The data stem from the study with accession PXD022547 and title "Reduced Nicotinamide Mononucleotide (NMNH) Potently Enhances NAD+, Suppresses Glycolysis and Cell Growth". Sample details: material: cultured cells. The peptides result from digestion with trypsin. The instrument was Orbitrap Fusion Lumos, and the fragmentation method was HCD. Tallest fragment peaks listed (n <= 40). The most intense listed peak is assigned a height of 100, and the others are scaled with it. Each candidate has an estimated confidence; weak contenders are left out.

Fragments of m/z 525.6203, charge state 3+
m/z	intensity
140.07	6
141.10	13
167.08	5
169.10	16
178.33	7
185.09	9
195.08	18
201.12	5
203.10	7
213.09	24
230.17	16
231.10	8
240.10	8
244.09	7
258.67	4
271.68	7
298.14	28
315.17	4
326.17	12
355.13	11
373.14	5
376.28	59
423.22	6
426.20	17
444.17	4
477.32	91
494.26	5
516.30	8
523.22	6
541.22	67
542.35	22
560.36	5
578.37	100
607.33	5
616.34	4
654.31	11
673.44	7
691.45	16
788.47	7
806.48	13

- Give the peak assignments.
  376.28  y1
477.32  y2
578.37  y3
691.45  y4
806.48  y5
616.34  y9²⁺
231.10  b2
560.36  y3-H2O
673.44  y4-H2O
788.47  y5-H2O
607.33  y9-H2O²⁺
213.09  b2-H2O
326.17  b3-H2O
423.22  b4-H2O
494.26  b5-H2O
203.10  a2
141.10  int(PA-CO)
169.10  int(PA)
244.09  int(QD)
298.14  int(PAE)
355.13  int(EQD-H2O)
373.14  int(EQD)
426.20  int(PAEQ)
444.17  int(AEQD)
541.22  int(PAEQD)
654.31  int(PAEQDL)
230.17  intact tag

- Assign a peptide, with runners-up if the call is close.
  ETLPAEQDLTTK(+229.16) - 99%

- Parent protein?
  Proteasome subunit alpha type-1 (PSMA1, P25786), residues 197 to 208.